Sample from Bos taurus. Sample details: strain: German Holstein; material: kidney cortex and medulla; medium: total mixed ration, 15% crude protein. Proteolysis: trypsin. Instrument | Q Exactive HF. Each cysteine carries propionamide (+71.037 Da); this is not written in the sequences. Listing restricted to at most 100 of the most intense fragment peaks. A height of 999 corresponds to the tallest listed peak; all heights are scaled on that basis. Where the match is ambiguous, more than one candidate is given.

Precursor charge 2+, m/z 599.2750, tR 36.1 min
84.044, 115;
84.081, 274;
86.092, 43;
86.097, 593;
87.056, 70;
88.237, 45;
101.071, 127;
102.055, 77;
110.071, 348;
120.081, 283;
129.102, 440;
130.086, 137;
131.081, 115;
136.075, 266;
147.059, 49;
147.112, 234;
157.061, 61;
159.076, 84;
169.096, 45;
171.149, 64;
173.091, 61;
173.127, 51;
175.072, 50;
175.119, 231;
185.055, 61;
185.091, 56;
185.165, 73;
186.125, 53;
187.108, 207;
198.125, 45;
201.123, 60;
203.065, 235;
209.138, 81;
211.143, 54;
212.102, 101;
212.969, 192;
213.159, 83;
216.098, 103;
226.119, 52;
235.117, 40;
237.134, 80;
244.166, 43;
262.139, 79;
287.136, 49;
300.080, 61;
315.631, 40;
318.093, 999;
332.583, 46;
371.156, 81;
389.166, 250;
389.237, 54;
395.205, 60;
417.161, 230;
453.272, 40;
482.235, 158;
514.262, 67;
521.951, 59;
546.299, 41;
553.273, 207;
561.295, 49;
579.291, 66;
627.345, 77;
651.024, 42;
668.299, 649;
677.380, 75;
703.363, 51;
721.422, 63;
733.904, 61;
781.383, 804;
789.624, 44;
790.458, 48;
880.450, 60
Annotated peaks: b3 (318.093); y7 (781.383); y6 (668.299); imm(L/I) (86.097); imm(Y) (136.075); a4 (389.166); b2 (203.065); y1 (175.119); b4 (417.161); y5 (553.273); y4 (482.235); AS-CO internal (131.081); ASG internal (216.098); AS internal (159.076); VI internal (213.159); VI-CO internal (185.165); b2-H2O (185.055); b3-H2O (300.080); y3 (395.205); y8 (880.450); a2 (175.072)
Peptide matches:
1. SDDVIN[Deamidated]ASGYR 99%
Modifications: deamidation on N6
Molecular formula: C49H76N14O21
Calculated monoisotopic mass: 1196.5309 Da
Mass error: +3.8 ppm
Share of listed intensity explained: 53%
Cleavages seen: 8 of 10
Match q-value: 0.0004
Protein: Acyl-coenzyme A synthetase ACSM1, mitochondrial (ACSM1, Q9BEA2)
Position in protein: 468-478
Organism: Bos taurus
Neutral mass: 1196.535 Da